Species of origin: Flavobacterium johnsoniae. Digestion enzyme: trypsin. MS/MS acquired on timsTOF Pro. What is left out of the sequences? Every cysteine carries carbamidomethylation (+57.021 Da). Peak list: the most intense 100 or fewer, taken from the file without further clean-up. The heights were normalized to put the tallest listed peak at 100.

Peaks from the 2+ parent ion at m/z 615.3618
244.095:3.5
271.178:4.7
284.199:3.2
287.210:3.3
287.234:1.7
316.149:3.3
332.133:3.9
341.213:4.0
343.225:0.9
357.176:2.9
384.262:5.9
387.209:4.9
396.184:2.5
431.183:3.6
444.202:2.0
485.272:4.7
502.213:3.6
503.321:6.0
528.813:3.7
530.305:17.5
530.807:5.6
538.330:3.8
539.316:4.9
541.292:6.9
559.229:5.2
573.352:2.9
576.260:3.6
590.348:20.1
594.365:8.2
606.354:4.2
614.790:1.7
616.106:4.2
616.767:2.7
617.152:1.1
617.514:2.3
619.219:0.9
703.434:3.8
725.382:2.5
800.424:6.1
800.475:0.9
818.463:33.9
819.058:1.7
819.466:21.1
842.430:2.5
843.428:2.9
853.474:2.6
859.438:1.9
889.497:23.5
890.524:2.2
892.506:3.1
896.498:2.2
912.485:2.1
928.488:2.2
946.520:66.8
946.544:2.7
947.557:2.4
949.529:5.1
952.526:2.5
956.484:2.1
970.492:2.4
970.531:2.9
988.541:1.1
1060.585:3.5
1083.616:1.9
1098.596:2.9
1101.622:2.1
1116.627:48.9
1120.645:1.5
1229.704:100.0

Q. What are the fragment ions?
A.
503.321,y4
590.348,y5 +S
703.434,y6 +L
818.463,y7 +D
889.497,y8 +A
946.520,y9 +G
530.305,y10++ +L
1116.627,y11 +G
284.199,b3 +IGL
341.213,b4 +G
842.430,b9
970.531,b10 +K
1083.616,b11 +I
1098.596,y11-H2O
952.526,b10-H2O
606.354,precursor-H2O++
1229.704,precursor
244.095,int. GAD
316.149,int. DLS
357.176,int. LGAD
530.807,y10++ iso1
819.466,y7 iso1

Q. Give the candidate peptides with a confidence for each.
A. {"IGLGADLSDKIK": "99%"}